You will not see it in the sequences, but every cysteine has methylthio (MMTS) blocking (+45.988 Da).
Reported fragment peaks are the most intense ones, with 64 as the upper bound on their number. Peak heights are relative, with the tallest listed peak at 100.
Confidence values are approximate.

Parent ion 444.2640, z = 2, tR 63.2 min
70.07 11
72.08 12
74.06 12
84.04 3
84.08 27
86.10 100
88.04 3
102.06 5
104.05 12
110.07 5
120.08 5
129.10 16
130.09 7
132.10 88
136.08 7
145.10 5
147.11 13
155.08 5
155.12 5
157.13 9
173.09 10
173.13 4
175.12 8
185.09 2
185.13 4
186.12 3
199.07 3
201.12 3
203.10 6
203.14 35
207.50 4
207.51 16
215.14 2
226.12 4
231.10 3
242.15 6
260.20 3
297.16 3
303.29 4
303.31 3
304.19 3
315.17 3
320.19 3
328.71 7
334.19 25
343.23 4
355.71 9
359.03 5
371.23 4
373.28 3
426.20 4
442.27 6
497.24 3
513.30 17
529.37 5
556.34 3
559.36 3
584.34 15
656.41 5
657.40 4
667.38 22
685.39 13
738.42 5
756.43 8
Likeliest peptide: KLEAAATAL (confidence 99%)
PTMs: none
Formula: C39H70N10O13
Monoisotopic mass: 886.5124 Da
Mass error: +1.2 ppm
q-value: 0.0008
Source protein: Large ribosomal subunit protein uL4 (Rpl4, Q9D8E6)
Location: 353-361
Observed mass: 886.513 Da
Specificity: one end was not made by the enzyme
Residues whose order the peaks leave open: K1-E3
Explained peaks:
70.07 11 ?
72.08 12 ?
74.06 12 imm T
84.04 3 imm E-H2O
84.08 27 imm K-NH3
86.10 100 imm L/I
88.04 3 ?
102.06 5 imm E
104.05 12 ?
110.07 5 ?
120.08 5 ?
129.10 16 ?
130.09 7 ?
132.10 88 y1
136.08 7 ?
145.10 5 int AT-CO
147.11 13 ?
155.08 5 int AT-H2O
155.12 5 ?
157.13 9 ?
173.09 10 int AT
173.13 4 ?
175.12 8 ?
185.09 2 ?
185.13 4 y2-H2O
186.12 3 ?
199.07 3 ?
201.12 3 ?
203.10 6 ?
203.14 35 y2
207.50 4 ?
207.51 16 ?
215.14 2 ?
226.12 4 ?
231.10 3 ?
242.15 6 ?
260.20 3 ?
297.16 3 ?
303.29 4 ?
303.31 3 ?
304.19 3 y3
315.17 3 int AAAT
320.19 3 ?
328.71 7 ?
334.19 25 b7-H2O++
343.23 4 a3
355.71 9 ?
359.03 5 ?
371.23 4 b3
373.28 3 ?
426.20 4 ?
442.27 6 b4
497.24 3 ?
513.30 17 b5
529.37 5 ?
556.34 3 a6
559.36 3 ?
584.34 15 b6
656.41 5 ?
657.40 4 ?
667.38 22 b7-H2O
685.39 13 b7
738.42 5 b8-H2O
756.43 8 b8

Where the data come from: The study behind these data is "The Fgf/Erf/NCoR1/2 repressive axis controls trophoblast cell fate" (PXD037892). The biological material was derived from Mus musculus. Recorded for this sample: strain: TSGFP trophoblast stem cell line; material: trophoblast stem cells; genotype: Tbl1x-3xFlag overexpression; treatment: PD0325901; dose: 3 µM; extract: anti-FLAG co-immunoprecipitation of nuclear extract, on-bead digest; method: Q Exactive HF. The protein sample was treated with trypsin for digestion. Acquired with HCD fragmentation.